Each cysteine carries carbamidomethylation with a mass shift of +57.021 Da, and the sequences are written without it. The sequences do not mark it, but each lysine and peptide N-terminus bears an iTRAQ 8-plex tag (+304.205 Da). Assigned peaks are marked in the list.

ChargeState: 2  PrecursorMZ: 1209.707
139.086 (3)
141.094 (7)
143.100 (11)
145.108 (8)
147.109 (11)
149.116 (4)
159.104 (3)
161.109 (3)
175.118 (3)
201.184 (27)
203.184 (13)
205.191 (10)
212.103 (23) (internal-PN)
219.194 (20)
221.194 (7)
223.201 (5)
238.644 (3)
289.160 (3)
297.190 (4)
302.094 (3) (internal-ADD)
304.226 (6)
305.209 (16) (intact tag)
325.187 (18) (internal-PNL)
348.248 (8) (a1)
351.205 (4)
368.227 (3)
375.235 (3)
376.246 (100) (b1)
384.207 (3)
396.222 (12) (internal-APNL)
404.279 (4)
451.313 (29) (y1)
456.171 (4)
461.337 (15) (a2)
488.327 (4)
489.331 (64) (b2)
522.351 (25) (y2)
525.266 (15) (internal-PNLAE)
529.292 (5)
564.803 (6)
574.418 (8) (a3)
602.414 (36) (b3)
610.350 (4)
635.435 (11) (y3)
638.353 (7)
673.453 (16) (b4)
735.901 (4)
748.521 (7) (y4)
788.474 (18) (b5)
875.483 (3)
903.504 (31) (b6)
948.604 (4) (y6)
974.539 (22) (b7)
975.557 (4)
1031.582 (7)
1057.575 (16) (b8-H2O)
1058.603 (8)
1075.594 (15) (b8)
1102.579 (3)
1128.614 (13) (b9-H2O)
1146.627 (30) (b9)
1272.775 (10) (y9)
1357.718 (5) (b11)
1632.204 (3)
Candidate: ALLADDATAPNLAELLAK - very strong, 99%
Intensity explained: 71%
Bonds covered: 15 of 17
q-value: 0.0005
Protein match: Uncharacterized protein (PHATRDRAFT_46281, B7G0P6)
Residues whose order the peaks leave open: P10-N11, A13-E14

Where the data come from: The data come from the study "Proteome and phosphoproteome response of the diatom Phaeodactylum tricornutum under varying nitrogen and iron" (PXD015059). The sample comes from Phaeodactylum tricornutum. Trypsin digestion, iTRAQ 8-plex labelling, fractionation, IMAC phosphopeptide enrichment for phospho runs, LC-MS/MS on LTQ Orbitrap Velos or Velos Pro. Sample conditions: material: cells. Enzyme: trypsin. These spectra were measured on LTQ Orbitrap Velos.